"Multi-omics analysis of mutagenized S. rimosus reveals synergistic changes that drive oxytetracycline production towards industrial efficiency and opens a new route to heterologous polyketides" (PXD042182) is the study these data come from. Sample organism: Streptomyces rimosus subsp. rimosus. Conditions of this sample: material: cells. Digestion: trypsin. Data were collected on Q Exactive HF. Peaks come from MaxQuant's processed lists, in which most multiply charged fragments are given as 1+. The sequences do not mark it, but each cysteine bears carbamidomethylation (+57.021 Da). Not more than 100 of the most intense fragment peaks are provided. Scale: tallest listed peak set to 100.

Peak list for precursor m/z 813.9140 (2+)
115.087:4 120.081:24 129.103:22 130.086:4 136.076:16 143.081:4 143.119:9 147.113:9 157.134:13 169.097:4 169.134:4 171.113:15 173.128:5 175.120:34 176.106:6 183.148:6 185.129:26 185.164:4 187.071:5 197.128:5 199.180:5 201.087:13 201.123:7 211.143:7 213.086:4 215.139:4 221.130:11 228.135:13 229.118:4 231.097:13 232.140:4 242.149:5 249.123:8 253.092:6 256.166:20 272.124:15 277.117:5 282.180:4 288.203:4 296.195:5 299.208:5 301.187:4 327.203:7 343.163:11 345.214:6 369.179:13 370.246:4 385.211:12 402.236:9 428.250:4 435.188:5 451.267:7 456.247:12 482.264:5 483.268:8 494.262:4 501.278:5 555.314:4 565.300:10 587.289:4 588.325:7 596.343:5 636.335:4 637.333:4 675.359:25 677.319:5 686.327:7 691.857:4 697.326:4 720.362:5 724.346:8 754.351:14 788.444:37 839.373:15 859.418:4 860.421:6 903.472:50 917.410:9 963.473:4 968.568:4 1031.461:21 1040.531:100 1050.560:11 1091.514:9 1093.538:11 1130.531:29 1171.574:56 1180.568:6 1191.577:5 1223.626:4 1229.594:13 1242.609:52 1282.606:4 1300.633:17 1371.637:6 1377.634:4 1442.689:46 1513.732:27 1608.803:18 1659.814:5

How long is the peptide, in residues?
It contains 17 residues.

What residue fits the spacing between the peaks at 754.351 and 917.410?
Observed difference: 163.059. Matching residue: tyrosine (Y). Residue mass: 163.063.

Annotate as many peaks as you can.
immonium Y 136.076, a2 143.119, b2 171.113, y1 175.120, b3 228.135, y2 232.140, a4 299.208, b4 327.203, y7 697.326, y8 754.351, y9 917.410, y10 1031.461, y11 1130.531, y12 1229.594, y13 1300.633

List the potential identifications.
GIGVAVVNYGGSTGYGR (near certain)
Apparently also in the isolation window: LAAEAMHDISHYLR, 2+, precursor 813.91. Ions: b2 185.129, b3 256.166, y2 288.203, b4 385.211, y3 451.267, b5 456.247, b6 587.289, y4 588.325, y5 675.359, b7 724.346, y6 788.444, b8 839.373, y7 903.472, y8 1040.531, y9 1171.574, y10 1242.609, y12 1442.689, y13 1513.732